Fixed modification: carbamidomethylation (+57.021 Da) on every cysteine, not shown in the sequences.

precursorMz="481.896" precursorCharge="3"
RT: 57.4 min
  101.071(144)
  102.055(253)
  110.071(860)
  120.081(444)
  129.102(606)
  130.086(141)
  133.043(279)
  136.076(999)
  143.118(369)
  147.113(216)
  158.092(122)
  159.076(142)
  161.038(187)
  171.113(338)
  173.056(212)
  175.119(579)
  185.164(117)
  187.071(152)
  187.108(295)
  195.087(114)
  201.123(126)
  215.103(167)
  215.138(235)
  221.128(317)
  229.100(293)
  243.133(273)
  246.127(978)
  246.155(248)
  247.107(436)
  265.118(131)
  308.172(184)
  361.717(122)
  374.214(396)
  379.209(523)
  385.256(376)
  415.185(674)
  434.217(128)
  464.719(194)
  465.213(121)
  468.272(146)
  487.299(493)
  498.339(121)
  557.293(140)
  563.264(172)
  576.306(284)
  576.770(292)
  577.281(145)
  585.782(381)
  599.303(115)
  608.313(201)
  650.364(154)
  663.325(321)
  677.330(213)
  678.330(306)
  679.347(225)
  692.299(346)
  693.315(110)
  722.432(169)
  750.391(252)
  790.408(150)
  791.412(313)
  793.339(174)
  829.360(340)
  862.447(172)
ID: CIELVHEEMQR
Probability: 99%
Calculated mass: 1442.6646 Da; Explained intensity: 31%; Source protein: dynamin GTPase (NEMVEDRAFT_v1g191557, A7SN34)
What each peak is:
mz,ion
175.119,y(1)+
434.217,y(3)+
563.264,y(4)+
692.299,y(5)+
829.360,y(6)+
415.185,y(6)++
464.719,y(7)++
585.782,y(9)++
158.092,y(1)-NH3+
576.770,y(9)-H2O++
133.043,a(1)+
246.127,a(2)+
101.071,imm(Q)
102.055,imm(E)
110.071,imm(H)

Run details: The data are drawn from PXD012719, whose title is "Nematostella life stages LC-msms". The sample was sourced from Nematostella vectensis. The proteins underwent trypsin digestion. Instrument and fragmentation method: Q Exactive, HCD.